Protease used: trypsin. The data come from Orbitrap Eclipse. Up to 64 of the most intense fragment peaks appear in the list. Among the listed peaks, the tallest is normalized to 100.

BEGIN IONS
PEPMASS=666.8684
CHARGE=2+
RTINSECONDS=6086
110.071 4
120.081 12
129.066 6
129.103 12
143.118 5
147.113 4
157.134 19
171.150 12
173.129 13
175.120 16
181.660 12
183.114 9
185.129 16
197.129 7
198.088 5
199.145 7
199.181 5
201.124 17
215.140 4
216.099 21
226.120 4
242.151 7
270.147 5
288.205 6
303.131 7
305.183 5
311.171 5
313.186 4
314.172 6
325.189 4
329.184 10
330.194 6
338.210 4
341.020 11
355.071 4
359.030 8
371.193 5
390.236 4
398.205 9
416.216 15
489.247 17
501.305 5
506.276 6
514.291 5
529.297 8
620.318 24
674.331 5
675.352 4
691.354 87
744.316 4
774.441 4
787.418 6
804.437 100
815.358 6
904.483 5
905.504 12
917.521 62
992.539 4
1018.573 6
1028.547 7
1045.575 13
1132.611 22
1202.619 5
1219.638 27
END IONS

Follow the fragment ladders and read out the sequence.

The 2+ precursor at m/z 666.8684 corresponds to a neutral mass of 1331.722 Da.

Beginning at water plus a proton (19.018), read the y ions from the C-terminus:
y1 175.120: +156.102 = R
y2 288.205: +113.085 = L/I
y? 506.276: +218.071 = a gap that could be A + M(+15.99), or M + S
y? 620.318: +114.042 = N
y? 691.354: +71.036 = A
y? 804.437: +113.083 = L/I
y? 917.521: +113.084 = L/I
y? 1045.575: +128.054 = Q
y? 1132.611: +87.036 = S
y? 1219.638: +87.027 = S
From the last y ion up to MH+: 113.09 = L/I

b series, read from the N-terminus, beginning at a proton (1.007):
b2 201.124: +200.117 = a gap that could be L/I + S, or T + V
b4 416.216: +215.092 = a gap that could be N + T, or Q + S
b5 529.297: +113.081 = L/I

The steps fix LSSQLLAN[218.071 Da]LR, where a mass stands for residues that they leave open. Read L as L or I.

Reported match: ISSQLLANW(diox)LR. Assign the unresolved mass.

218.071 = W(diox) (calculated 218.069)
Whole peptide: calculated 1331.720 Da, measured 1331.722.

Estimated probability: 90%
Peak labels: y1 +R (175.120), y2 +L (288.205), y3 +W(diox) (506.276), y4 +N (620.318), y5 +A (691.354), y6 +L (804.437), y7 +L (917.521), y8 +Q (1045.575), y9 +S (1132.611), y10 +S (1219.638), b2 +IS (201.124), b4 +SQ (416.216), b5 +L (529.297), y3-NH3 (489.247), y5-NH3 (674.331), y6-NH3 (787.418), y8-NH3 (1028.547), y10-NH3 (1202.619), b2-H2O (183.114), b3-H2O (270.147), b4-H2O (398.205), a2 (173.129), a5 (501.305), internal LA-CO (157.134), internal LA (185.129), internal SQ-H2O (198.088), internal SQ (216.099), internal QL (242.151), internal SSQ (303.131), internal SQL-H2O (311.171), internal SQL (329.184)